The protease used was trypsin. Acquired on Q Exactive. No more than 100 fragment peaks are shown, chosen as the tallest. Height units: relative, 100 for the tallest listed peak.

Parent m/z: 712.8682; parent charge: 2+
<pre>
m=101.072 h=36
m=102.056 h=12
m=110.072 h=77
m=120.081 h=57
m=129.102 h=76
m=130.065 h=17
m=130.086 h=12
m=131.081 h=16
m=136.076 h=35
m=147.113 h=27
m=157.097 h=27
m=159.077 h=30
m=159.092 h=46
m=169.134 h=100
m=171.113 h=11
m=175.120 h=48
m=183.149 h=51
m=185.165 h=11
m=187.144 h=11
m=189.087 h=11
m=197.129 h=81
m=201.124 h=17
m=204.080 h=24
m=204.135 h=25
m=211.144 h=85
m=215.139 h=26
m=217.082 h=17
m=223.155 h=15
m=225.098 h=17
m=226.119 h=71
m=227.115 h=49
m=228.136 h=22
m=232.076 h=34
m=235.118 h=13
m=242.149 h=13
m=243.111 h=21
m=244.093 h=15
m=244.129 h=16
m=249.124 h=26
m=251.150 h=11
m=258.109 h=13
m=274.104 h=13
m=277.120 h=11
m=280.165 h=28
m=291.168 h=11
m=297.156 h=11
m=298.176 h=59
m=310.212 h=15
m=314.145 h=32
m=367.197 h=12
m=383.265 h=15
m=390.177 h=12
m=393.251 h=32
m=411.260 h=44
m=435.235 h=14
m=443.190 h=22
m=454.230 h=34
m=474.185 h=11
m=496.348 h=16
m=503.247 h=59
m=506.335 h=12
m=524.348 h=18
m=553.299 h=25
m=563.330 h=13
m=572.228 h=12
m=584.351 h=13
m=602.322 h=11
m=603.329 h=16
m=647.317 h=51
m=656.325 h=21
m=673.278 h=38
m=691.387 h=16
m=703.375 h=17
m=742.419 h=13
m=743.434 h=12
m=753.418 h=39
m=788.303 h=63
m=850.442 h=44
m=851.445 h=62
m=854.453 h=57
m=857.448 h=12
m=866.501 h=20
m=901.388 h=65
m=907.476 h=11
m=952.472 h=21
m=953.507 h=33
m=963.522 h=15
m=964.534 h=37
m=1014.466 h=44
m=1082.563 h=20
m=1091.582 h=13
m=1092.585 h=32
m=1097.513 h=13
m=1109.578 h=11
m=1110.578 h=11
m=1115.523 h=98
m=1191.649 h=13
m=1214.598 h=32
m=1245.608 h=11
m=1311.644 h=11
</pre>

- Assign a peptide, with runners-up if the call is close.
  IPVTLIDTEESHA (confidence 99%)

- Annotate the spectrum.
  227.115 y2; 314.145 y3; 443.190 y4; 572.228 y5; 673.278 y6; 788.303 y7; 901.388 y8; 1014.466 y9; 1115.523 y10; 1214.598 y11; 1311.644 y12; 656.325 y12^2; 211.144 b2; 310.212 b3; 411.260 b4; 524.348 b5; 1097.513 y10-H2O; 647.317 y12-H2O^2; 393.251 b4-H2O; 506.335 b5-H2O; 964.534 b9-H2O; 183.149 a2; 383.265 a4; 496.348 a5; 280.165 int. PVT-H2O; 298.176 int. PVT; 102.056 E immonium; 110.072 H immonium
Probable co-eluting peptide: GVSADQISIVSYGK (2+, m/z 712.38): 147.113 y1; 157.097 b2; 204.135 y2; 244.129 b3; 367.197 y3; 454.230 y4; 553.299 y5; 753.418 y7; 866.501 y8; 1109.578 y10